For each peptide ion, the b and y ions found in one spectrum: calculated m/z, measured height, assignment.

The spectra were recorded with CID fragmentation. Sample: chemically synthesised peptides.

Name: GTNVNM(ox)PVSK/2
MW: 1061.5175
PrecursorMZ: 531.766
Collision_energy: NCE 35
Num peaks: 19
159.076 1 b2
234.145 15 y2
273.119 13 b3
333.213 1 y3
346.176 1 y6 2+
372.188 33 b4
395.710 1 y7 2+
430.266 41 y4
452.731 55 y8 2+
486.231 5 b5
503.255 2 y9 2+
577.301 14 y5
633.266 20 b6
691.344 100 y6
730.319 1 b7
790.413 17 y7
829.387 11 b8
904.456 7 y8
916.419 6 b9

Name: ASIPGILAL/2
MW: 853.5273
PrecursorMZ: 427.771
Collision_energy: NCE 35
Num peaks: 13
132.102 1 y1
159.076 1 b2
203.139 2 y2
272.160 3 b3
316.223 51 y3
369.213 2 b4
486.329 3 y5
539.319 100 b6
583.381 30 y6
652.403 5 b7
696.465 1 y7
723.440 8 b8
783.497 1 y8

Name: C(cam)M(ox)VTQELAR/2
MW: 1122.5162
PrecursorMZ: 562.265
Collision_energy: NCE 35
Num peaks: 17
175.119 10 y1
246.156 23 y2
308.073 38 b2
359.198 21 y6 2+
359.240 21 y3
407.142 33 b3
482.250 5 y8 2+
488.283 32 y4
508.189 14 b4
616.341 34 y5
636.248 7 b5
717.389 99 y6
765.291 9 b6
816.457 100 y7
878.375 12 b7
949.412 9 b8
963.493 2 y8

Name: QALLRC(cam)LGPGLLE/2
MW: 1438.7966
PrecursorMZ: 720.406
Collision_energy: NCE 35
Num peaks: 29
261.145 9 y2
313.187 5 b3
374.229 1 y3
426.271 3 b4
428.247 1 b7 2+
431.250 1 y4
505.284 1 b9 2+
528.303 52 y5
533.795 21 b10 2+
564.316 2 y10 2+
582.372 24 b5
585.324 61 y6
590.337 100 b11 2+
620.858 6 y11 2+
646.879 98 b12 2+
656.376 2 y12 2+
698.408 8 y7
742.403 5 b6
855.487 59 b7
858.439 8 y8
912.508 49 b8
1009.561 1 b9
1014.540 16 y9
1066.583 5 b10
1127.624 8 y10
1179.667 16 b11
1240.708 5 y11
1292.751 1 b12
1311.745 1 y12

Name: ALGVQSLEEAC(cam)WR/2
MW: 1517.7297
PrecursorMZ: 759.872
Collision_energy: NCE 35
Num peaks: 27
242.150 6 b3
341.218 16 b4
361.198 19 y2
469.277 14 b5
482.221 1 y7 2+
521.229 57 y3
525.737 1 y8 2+
556.309 11 b6
589.767 15 y9 2+
592.266 48 y4
639.301 7 y10 2+
667.812 15 y11 2+
669.393 19 b7
721.309 46 y5
724.354 4 y12 2+
798.436 11 b8
850.351 95 y6
927.478 16 b9
963.435 35 y7
998.515 24 b10
1050.467 100 y8
1158.546 13 b11
1178.526 86 y9
1277.594 3 y10
1334.616 10 y11
1344.625 13 b12
1447.700 1 y12

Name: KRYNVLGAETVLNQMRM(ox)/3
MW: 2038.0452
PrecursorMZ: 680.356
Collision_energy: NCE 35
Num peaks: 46
227.101 2 y3 2+
285.203 3 b2
291.130 1 y4 2+
322.154 18 y2
331.193 1 b5 2+
348.152 4 y5 2+
387.735 5 b6 2+
404.694 4 y6 2+
416.245 4 b7 2+
448.267 3 b3
451.764 10 b8 2+
453.195 27 y3
454.228 14 y7 2+
504.752 16 y8 2+
516.285 29 b9 2+
562.310 5 b4
566.809 22 b10 2+
569.273 12 y9 2+
581.253 30 y4
604.792 7 y10 2+
616.343 85 b11 2+
633.302 10 y11 2+
661.378 27 b5
672.885 32 b12 2+
695.296 63 y5
729.907 36 b13 2+
739.379 4 y13 2+
774.462 18 b6
793.936 50 b14 2+
796.400 5 y14 2+
808.380 97 y6
831.484 9 b7
859.456 55 b15 2+
902.521 11 b8
907.449 21 y7
937.507 100 b16 2+
955.982 17 y16 2+
1008.497 17 y8
1031.563 13 b9
1132.611 3 b10
1137.539 6 y9
1208.576 1 y10
1231.679 7 b11
1265.598 2 y11
1344.763 1 b12
1458.806 1 b13

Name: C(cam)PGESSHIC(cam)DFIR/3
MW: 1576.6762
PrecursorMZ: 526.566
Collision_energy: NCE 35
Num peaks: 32
175.119 15 y1
218.139 1 y3 2+
258.091 4 b2
288.203 4 y2
315.112 3 b3
355.668 7 y5 2+
378.142 10 b7 2+
412.210 19 y6 2+
434.685 4 b8 2+
435.271 18 y3
444.155 4 b4
480.740 10 y7 2+
514.700 8 b9 2+
524.256 1 y8 2+
531.187 1 b5
550.298 11 y4
567.772 28 y9 2+
572.213 9 b10 2+
618.219 1 b6
632.293 12 y10 2+
645.748 3 b11 2+
660.804 100 y11 2+
702.290 2 b12 2+
709.330 35 y12 2+
710.329 43 y5
755.278 10 b7
823.413 17 y6
868.362 1 b8
960.472 1 y7
1047.504 1 y8
1134.536 1 y9
1290.488 1 b11

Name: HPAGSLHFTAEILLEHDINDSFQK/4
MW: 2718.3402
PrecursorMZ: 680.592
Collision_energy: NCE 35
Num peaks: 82
234.122 1 b7 3+
235.119 17 b2
255.140 1 y4 2+
275.171 4 y2
282.150 3 b6 2+
283.145 2 b8 3+
306.156 2 b3
340.507 1 b10 3+
350.680 34 b7 2+
363.178 3 b4
383.521 2 b11 3+
411.523 1 y10 3+
421.216 3 b12 3+
422.240 3 y3
424.214 14 b8 2+
426.217 3 y7 2+
449.218 2 y11 3+
450.210 2 b5
474.738 13 b9 2+
483.730 3 y8 2+
496.605 3 b14 3+
509.272 33 y4
510.257 11 b10 2+
524.607 4 y13 3+
539.619 5 b15 3+
552.259 44 y9 2+
563.294 22 b6
567.621 10 y14 3+
574.778 20 b11 2+
585.306 17 b16 3+
591.300 5 y15 3+
616.781 13 y10 2+
623.648 27 b17 3+
624.299 21 y5
624.983 6 y16 3+
631.320 22 b12 2+
661.343 7 b18 3+
673.323 13 y11 2+
687.862 16 b13 2+
699.357 6 b19 3+
700.353 11 b7
719.692 16 y18 3+
729.865 18 y12 2+
737.699 10 b20 3+
738.342 29 y6
744.404 8 b14 2+
757.387 3 y19 3+
766.710 7 b21 3+
786.397 20 y20 3+
786.407 20 y13 2+
805.404 23 y21 3+
808.925 17 b15 2+
815.733 2 b22 3+
829.083 100 y22 3+
847.421 4 b8
850.928 46 y14 2+
851.426 46 y7
858.419 5 b23 3+
877.455 5 b16 2+
886.447 51 y15 2+
934.968 11 b17 2+
936.971 94 y16 2+
948.469 4 b9
966.453 23 y8
991.510 8 b18 2+
1010.505 82 y17 2+
1019.506 3 b10
1048.532 3 b19 2+
1079.034 5 y18 2+
1103.512 10 y9
1135.576 2 y19 2+
1148.548 2 b11
1149.561 6 b21 2+
1179.092 1 y20 2+
1207.603 4 y21 2+
1232.554 4 y10
1261.632 2 b12
1291.648 1 y23 2+
1345.638 3 y11
1374.716 1 b13
1458.722 1 y12
1616.843 1 b15

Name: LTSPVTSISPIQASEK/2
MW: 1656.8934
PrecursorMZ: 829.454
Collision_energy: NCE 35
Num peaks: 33
276.155 1 y2
302.171 1 b3
363.187 4 y3
399.224 1 b4
430.230 1 y8 2+
434.225 4 y4
486.772 1 y9 2+
498.292 5 b5
530.288 1 y10 2+
562.283 3 y5
599.340 4 b6
630.346 1 y12 2+
675.367 1 y6
678.872 53 y13 2+
686.372 4 b7
722.388 41 y14 2+
772.420 39 y7
772.912 39 y15 2+
799.456 12 b8
859.452 100 y8
886.488 5 b9
972.536 25 y9
983.541 1 b10
1059.568 32 y10
1096.625 2 b11
1160.616 39 y11
1224.683 3 b12
1259.684 3 y12
1295.721 4 b13
1356.737 11 y13
1382.753 1 b14
1443.769 3 y14
1511.795 2 b15